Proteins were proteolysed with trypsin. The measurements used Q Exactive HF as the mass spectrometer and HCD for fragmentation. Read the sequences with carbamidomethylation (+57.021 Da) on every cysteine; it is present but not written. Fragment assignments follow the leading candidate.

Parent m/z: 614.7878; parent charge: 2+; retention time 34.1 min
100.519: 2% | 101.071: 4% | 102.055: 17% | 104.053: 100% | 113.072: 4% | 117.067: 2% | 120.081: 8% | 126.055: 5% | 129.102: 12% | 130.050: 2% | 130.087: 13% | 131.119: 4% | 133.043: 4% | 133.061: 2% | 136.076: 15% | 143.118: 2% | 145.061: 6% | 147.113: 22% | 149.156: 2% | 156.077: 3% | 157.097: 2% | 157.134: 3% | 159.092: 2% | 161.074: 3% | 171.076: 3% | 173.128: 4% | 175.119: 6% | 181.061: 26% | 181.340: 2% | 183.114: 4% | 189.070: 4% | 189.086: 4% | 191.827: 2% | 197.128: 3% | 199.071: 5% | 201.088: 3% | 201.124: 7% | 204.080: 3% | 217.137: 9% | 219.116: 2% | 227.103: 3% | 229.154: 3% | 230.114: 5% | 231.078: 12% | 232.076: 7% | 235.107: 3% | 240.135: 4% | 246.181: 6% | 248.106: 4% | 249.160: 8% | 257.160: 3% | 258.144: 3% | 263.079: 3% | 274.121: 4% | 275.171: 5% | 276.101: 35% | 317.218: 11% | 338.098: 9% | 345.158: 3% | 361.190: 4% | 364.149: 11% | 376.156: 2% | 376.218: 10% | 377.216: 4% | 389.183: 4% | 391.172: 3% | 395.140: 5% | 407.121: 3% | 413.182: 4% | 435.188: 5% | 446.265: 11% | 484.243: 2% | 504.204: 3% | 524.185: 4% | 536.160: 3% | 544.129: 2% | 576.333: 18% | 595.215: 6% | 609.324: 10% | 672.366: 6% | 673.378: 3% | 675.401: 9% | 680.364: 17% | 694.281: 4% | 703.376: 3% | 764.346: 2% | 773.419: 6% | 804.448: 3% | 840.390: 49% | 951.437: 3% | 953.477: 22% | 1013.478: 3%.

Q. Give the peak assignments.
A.
y1 +K 147.11
y2 +V 246.18
y3 +A 317.22
y4 +E 446.27
y5 +Y 609.32
y6 +A 680.36
y7 +C 840.39
y8 +L 953.48
b2 +SG 145.06
b3 +M 276.10
b4 +L 389.18
y1-H2O 129.10
y1-NH3 130.09
y2-NH3 229.15
a2 117.07
a3 248.11
a4 361.19
int(GM-CO) 161.07
int(GM) 189.07
int(EA) 201.09
int(CA-CO) 204.08
int(CA) 232.08
int(AY) 235.11
int(LC) 274.12
int(LCA) 345.16
int(AYE) 364.15
int(CAY) 395.14
int(AYEA) 435.19
immonium E 102.06
immonium M 104.05
immonium C(cam) 133.04
immonium Y 136.08

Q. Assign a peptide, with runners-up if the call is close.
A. SGMLCAYEAVK
Estimated probability: 99%
Other possibilities: n/a

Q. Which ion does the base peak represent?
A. The ion immonium M gives the peak at m/z 104.053; it corresponds to the immonium ion of methionine.

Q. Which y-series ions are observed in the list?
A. y1, y2, y3, y4, y5, y6, y7 and y8.

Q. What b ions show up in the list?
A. b2, b3 and b4.